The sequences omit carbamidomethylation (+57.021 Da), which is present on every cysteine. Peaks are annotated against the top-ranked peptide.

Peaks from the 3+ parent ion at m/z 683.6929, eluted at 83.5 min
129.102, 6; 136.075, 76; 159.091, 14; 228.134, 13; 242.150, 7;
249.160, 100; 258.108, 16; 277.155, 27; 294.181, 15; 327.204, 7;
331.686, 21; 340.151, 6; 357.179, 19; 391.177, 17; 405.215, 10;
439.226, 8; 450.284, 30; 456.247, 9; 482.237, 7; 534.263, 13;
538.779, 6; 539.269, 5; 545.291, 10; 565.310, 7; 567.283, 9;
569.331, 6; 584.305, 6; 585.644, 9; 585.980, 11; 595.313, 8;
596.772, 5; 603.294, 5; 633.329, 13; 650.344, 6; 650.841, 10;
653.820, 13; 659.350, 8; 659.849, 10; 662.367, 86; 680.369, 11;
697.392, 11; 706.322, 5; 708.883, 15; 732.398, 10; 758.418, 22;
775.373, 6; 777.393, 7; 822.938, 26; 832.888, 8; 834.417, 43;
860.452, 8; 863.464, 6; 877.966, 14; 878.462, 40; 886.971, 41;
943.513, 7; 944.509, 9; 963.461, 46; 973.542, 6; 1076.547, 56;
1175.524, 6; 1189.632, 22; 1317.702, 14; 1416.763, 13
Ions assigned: 450.28 y3, 565.31 y4, 662.37 y5, 331.69 y5^2, 777.39 y6, 834.42 y7, 963.46 y8, 482.24 y8^2, 1076.55 y9, 538.78 y9^2, 1189.63 y10, 595.31 y10^2, 1317.70 y11, 659.35 y11^2, 1416.76 y12, 708.88 y12^2, 758.42 y13^2, 822.94 y14^2, 886.97 y15^2, 943.51 y16^2, 277.16 b2, 405.22 b3, 534.26 b4, 633.33 b5, 732.40 b6, 860.45 b7, 973.54 b8, 129.10 y1-H2O, 650.34 y11-H2O^2, 650.84 y11-NH3^2, 877.97 y15-H2O^2, 878.46 y15-NH3^2, 249.16 a2, 228.13 VQ internal, 242.15 LQ internal, 258.11 QE internal, 327.20 VVQ internal, 357.18 QEV internal, 456.25 QEVV internal, 136.08 imm. Y, 659.85 y11^2 M+1
Match: YLQEVVQILEGDPDFRK (prob. 99%)
Mods: none
Calculated monoisotopic mass: 2048.0579 Da
Precursor error: -0.5 ppm
Intensity explained: 82%
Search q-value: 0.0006
Residues whose order the peaks leave open: F15-K17

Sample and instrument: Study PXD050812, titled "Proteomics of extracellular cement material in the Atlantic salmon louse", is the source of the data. The sample comes from Lepeophtheirus salmonis. The study characterises major vault protein paralogues in the salmon louse and their expression across tissues. A single gel band at about 100 kDa from cement of adult female lice was analysed by proteomics to identify the protein. Sample conditions: material: cement (egg string material); time: adult female; extract: SDS-PAGE gel band at 100 kDa. The digesting enzyme was trypsin. The measurements used Orbitrap Eclipse as the mass spectrometer and HCD for fragmentation.